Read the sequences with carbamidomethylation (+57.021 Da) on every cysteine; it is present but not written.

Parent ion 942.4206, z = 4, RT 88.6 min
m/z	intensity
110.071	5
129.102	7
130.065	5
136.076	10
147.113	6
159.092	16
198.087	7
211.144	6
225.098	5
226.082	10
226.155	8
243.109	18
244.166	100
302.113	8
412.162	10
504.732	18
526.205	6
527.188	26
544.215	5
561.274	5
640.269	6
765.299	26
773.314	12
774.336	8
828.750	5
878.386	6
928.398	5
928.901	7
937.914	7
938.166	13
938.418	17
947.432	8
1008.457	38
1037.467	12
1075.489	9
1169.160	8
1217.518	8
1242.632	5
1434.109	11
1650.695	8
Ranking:
  QNWDLGSATDILCHMMPFYSYDIPHTCGPDPK, probability 90%
Molecular formula: C166H240N42O51S4; Intensity explained: 76%; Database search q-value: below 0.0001; Observed mass: 3765.653 Da; Residues whose order the peaks leave open: Q1-N2, W3-D4, L5-M16, P17-D22, P24-D30
Peak assignments: 110.071 imm. H, 129.102 y(1)-H2O, 136.076 imm. Y, 147.113 y(1), 159.092 imm. W, 211.144 int(IP), 225.098 b(2)-H2O, 226.082 b(2)-NH3, 226.155 y(2)-H2O, 243.109 b(2), 244.166 y(2), 302.113 int(WD), 412.162 b(3)-NH3, 504.732 y(9)^2+, 526.205 b(4)-H2O, 527.188 b(4)-NH3, 544.215 b(4), 561.274 y(10)^2+, 640.269 b(5)-NH3, 773.314 int(PFYSYD), 928.398 b(16)-H2O^2+, 928.901 b(16)-NH3^2+, 937.914 parent-H2O^4+, 938.166 parent-NH3^4+, 938.418 y(16)-H2O^2+, 947.432 y(16)^2+, 1008.457 y(9)

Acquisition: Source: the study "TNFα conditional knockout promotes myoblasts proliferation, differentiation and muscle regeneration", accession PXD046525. In terms of species, the sample is from Mus musculus. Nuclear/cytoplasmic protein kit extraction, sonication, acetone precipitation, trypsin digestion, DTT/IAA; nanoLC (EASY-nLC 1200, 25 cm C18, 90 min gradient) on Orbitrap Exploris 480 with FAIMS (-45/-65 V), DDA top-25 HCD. Recorded for this sample: material: primary myoblasts; genotype: floxed control (Tnf flox); time: 2 days differentiation; extract: nuclear protein fraction. Proteolysis: trypsin. Instrument and fragmentation method: Orbitrap Exploris 480, HCD.